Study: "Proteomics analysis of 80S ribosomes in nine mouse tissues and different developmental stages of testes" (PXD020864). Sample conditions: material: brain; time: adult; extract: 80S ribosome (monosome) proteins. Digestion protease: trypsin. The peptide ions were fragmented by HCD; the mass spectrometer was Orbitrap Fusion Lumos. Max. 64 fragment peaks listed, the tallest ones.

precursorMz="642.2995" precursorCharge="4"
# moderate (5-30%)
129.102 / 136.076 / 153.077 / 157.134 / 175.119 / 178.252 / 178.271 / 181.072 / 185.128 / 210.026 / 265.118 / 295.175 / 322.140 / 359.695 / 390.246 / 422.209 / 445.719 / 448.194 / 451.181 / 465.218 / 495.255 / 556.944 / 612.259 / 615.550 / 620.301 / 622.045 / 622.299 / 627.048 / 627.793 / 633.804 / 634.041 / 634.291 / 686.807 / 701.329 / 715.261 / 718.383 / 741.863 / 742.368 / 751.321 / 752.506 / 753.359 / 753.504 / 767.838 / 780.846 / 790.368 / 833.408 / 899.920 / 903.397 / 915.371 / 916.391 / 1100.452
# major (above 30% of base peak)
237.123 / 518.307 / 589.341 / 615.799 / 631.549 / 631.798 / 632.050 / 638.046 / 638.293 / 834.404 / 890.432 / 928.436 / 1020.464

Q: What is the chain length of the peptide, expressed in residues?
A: 23 amino acid residues.

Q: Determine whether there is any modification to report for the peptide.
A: Yes, report carbamylation on the N-terminus and oxidation on M5.

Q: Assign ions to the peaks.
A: y1 +R = 175.119 | y3 +SK = 390.246 | y4 +Q = 518.307 | y5 +A = 589.341 | y5 2+ = 295.175 | y6 +E = 718.383 | y6 2+ = 359.695 | y7 +D = 833.408 | y8 +G = 890.432 | y8 2+ = 445.719 | y9 2+ +V = 495.255 | y11 2+ +SY = 620.301 | y13 2+ +KD = 741.863 | y15 2+ +GQ = 834.404 | y16 2+ +M = 899.920 | y17 2+ +G = 928.436 | y19 3+ +M[Oxidation]V = 701.329 | y21 3+ +GV = 753.359 | b1 +[Carbamyl]-H = 181.072 | b4 +QGV = 465.218 | b5 +M[Oxidation] = 612.259 | b4-NH3 = 448.194 | b7-NH3 = 751.321 | b10-CH4SO = 1020.464 | b17-NH3 2+ = 916.391 | a1 = 153.077 | prec-NH3 4+ = 638.046 | immonium Y = 136.076 | prec-NH3 4+ isotope = 638.293 | y13 2+ isotope = 742.368

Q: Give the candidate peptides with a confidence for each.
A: [Carbamyl]-HQGVM[Oxidation]VGMGQKDSYVGDEAQSKR - good

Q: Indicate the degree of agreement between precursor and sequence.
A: Referenced to the computed m/z of 642.2998, the error is -0.4 ppm.